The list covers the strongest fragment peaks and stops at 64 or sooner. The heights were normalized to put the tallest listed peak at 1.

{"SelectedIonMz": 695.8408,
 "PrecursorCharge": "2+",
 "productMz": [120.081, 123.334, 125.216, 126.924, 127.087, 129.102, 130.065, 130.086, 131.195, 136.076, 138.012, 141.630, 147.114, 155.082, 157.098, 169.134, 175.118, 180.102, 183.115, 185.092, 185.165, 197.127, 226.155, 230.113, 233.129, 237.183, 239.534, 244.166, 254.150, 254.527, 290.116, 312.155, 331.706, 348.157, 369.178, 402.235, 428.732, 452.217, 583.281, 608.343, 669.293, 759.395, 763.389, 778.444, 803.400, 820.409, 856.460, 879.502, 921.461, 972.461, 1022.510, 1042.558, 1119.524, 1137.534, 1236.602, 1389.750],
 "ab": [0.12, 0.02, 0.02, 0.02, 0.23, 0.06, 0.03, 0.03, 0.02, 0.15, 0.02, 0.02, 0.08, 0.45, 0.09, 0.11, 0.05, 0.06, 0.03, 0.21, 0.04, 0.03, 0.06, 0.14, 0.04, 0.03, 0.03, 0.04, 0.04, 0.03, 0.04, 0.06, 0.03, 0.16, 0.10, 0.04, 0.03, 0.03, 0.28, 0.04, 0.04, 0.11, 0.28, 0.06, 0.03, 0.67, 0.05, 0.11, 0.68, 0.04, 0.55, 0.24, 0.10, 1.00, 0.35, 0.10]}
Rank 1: GPVDTTGPWTGFR (confidence 0.99)
Modifications: none; Monoisotopic mass: 1389.6677 Da; Mass error: -0.5 ppm; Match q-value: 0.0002; Source protein: rhomboid protease (LOC113502791, A0A7E5WHQ6); Neutral mass: 1389.667 Da
Fragment annotation:
- 175.12: y1
- 763.39: y6
- 820.41: y7
- 921.46: y8
- 1022.51: y9
- 1137.53: y10
- 1236.60: y11
- 155.08: b2
- 254.15: b3
- 369.18: b4
- 1119.52: y10-H2O
- 452.22: b5-H2O
- 127.09: a2
- 226.16: a3
- 169.13: int. PV-CO
- 197.13: int. PV
- 312.16: int. PVD
- 120.08: imm F

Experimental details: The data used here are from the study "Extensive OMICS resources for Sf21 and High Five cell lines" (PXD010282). Organisms in this study: Spodoptera frugiperda and Trichoplusia ni. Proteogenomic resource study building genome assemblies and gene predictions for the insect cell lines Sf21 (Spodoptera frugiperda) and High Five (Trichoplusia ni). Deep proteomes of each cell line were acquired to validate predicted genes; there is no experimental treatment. Experimental condition: strain: High Five; material: cells; extract: tryptic peptides, high pH reversed-phase prefractionated; method: MaxQuant Andromeda peak list, HCD FTMS. Proteins were cut into peptides with trypsin. Fragment m/z values are singly charged equivalents where a charge could be assigned, and as recorded otherwise.